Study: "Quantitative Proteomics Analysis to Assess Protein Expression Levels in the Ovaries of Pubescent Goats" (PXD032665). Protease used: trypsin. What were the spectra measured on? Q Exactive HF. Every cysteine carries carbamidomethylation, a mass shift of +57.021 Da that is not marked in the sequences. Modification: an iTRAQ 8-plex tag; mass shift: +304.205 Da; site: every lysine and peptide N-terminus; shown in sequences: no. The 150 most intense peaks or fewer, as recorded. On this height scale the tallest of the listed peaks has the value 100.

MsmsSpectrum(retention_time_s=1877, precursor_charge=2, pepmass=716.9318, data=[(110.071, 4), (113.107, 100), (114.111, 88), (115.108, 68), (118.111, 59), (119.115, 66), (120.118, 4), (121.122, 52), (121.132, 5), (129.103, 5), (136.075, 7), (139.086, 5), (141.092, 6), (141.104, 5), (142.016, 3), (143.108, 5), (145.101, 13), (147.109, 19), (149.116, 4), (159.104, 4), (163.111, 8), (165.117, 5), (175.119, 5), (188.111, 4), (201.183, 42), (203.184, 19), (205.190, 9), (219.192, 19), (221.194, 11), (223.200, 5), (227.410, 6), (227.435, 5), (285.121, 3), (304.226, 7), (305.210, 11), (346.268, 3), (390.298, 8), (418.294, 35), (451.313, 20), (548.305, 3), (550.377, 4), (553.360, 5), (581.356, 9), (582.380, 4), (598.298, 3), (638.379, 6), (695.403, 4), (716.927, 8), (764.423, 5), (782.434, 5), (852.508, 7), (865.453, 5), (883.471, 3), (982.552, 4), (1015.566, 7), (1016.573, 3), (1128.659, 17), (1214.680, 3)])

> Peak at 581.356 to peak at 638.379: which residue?
Taking the difference yields 57.023, in agreement with glycine (G), residue mass 57.021.

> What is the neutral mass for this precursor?
1431.849 Da, obtained as 2 × (m/z − 1.00728).

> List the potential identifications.
LYGGSTVK, probability 99%

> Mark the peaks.
113.107 tag reporter, 114.111 tag reporter, 115.108 tag reporter, 118.111 tag reporter, 119.115 tag reporter, 120.118 tag reporter, 121.122 tag reporter, 136.075 imm(Y), 305.210 whole tag, 390.298 a1, 418.294 b1, 451.313 y1, 550.377 y2, 553.360 a2, 581.356 b2, 638.379 b3, 695.403 b4, 716.927 precursor++, 764.423 b5-H2O, 782.434 b5, 852.508 y6, 865.453 b6-H2O, 883.471 b6, 982.552 b7, 1015.566 y7, 1016.573 y7 13C

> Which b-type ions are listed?
b1, b2, b3, b4, b5, b6 and b7.

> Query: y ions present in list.
y1, y2, y6 and y7.

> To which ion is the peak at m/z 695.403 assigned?
The identity of the m/z 695.403 peak is b4: the first 4 residues (LYGG), charge 1+.